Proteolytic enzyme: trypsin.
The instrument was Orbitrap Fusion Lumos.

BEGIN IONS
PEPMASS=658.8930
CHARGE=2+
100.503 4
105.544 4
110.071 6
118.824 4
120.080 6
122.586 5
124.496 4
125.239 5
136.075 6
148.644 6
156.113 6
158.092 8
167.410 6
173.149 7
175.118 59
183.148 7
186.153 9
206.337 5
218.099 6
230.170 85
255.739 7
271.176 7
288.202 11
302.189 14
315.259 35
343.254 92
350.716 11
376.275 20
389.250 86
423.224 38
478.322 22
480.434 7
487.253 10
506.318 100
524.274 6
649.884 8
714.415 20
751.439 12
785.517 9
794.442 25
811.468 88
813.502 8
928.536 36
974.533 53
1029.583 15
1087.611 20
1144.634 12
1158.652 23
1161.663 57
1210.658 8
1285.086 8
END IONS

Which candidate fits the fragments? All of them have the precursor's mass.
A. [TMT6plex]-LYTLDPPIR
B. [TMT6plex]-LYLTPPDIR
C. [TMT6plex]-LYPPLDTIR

Candidate C.

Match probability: 0.99
Fragment matches:
* 136.075 = imm. Y
* 158.092 = y1-NH3
* 175.118 = y1
* 230.170 = tag ion
* 271.176 = y2-NH3
* 288.202 = y2
* 315.259 = a1
* 343.254 = b1
* 389.250 = y3
* 423.224 = PPLD internal
* 478.322 = a2
* 487.253 = y4-NH3
* 506.318 = b2
* 524.274 = PPLDT internal
* 649.884 = precursor-H2O++
* 714.415 = y6
* 785.517 = a5
* 794.442 = y7-NH3
* 811.468 = y7
* 813.502 = b5
* 928.536 = b6
* 974.533 = y8
* 1029.583 = b7